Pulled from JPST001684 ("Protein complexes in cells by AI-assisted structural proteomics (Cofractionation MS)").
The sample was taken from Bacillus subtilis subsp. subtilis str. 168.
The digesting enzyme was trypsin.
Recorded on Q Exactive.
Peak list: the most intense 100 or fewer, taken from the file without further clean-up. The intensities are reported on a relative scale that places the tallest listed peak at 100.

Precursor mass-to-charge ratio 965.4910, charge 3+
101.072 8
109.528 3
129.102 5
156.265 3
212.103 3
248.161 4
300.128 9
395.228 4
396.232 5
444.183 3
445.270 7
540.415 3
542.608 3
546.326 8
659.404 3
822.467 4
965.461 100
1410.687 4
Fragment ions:
445.270,y4
546.326,y5 +T
659.404,y6 +I
822.467,y7 +Y
1410.687,y12
300.128,b3 +NGQ
129.102,y1-H2O
101.072,imm. Q
Leading candidate: NGQTVQAGTTIAQTIDMDNLYITANIK, tentative